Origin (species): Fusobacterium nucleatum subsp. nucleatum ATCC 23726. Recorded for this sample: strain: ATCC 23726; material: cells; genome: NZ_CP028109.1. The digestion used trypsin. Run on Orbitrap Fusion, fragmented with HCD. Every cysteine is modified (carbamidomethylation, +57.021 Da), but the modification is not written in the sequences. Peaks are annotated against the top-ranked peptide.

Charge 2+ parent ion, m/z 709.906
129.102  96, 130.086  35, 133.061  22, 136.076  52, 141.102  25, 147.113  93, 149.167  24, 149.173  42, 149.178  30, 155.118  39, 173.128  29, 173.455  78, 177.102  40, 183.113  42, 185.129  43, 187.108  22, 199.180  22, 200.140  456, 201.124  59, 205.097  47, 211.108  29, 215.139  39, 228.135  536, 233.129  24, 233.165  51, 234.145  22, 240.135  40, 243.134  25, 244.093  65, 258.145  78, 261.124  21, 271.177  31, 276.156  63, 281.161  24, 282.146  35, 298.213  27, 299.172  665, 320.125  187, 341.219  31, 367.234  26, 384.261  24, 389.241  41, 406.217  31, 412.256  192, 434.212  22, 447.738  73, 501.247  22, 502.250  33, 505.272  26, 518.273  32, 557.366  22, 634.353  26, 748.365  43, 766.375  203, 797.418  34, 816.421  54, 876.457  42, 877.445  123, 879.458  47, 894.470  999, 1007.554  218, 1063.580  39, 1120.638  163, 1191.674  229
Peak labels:
y7	894.470
b3	299.172
b2	228.135
a2	200.140
y10	1191.674
y8	1007.554
b4	412.256
y9	1120.638
y7-NH3	877.445
y1-H2O	129.102
y1	147.113
y2-H2O	258.145
y7++	447.738
y2	276.156
imm(Y)	136.076
int. IA	185.129
int. PYTRTE	748.365
y7-H2O	876.457
b3-NH3	282.146
y1-NH3	130.086
y6	797.418
int. PYTR	518.273
a3	271.177
b2-NH3	211.108
int. IAL	298.213
y5	634.353
int. PY-CO	233.129
b3-H2O	281.161
a4	384.261
int. PY	261.124
Leading candidate: NIALIPYTRTEK 99%
Modifications: none | Molecular formula: C64H107N17O19 | Calculated mass: 1417.7929 Da | Intensity explained: 74% | Bonds covered: 8 of 11 | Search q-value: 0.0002 | Source protein: Small ribosomal subunit protein bS18 (rpsR, Q8RIE4) | Stretches of unproven order: N1-I2, T8-T10